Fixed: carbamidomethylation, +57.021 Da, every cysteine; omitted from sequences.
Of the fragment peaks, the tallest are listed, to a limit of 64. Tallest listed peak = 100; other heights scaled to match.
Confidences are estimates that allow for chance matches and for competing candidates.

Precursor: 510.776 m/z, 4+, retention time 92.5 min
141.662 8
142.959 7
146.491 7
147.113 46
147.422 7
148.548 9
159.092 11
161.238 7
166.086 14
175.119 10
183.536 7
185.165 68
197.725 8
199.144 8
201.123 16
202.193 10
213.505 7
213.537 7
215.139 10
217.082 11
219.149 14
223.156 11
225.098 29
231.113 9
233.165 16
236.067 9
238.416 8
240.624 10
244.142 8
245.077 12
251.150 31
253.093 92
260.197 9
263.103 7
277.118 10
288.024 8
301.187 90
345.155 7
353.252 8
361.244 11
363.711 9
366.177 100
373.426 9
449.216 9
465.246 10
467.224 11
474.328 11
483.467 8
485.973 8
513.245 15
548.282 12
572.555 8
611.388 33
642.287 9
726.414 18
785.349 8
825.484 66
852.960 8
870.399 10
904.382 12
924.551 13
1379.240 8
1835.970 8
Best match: VIDHIFDEFVVDHLTIK
Certainty: 99%
Formula: C96H146N22O27; Calculated monoisotopic mass: 2039.0728 Da; Matched intensity: 39%; Bond coverage: 9 of 16; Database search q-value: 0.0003; Order not shown by the fragments: V1-H4, I5-F9
Assignments: 366.177 is int. IDH | 185.165 is a(2) | 825.484 is y(7) | 147.113 is y(1) | 611.388 is y(5) | 726.414 is y(6) | 513.245 is int. DHIF | 924.551 is y(8) | 361.244 is y(3) | 467.224 is int. DHLT | 474.328 is y(4) | 465.246 is b(4) | 363.711 is y(6)^2 | 260.197 is y(2)

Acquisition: Proteins were subjected to digestion with trypsin. MS instrument: Q Exactive.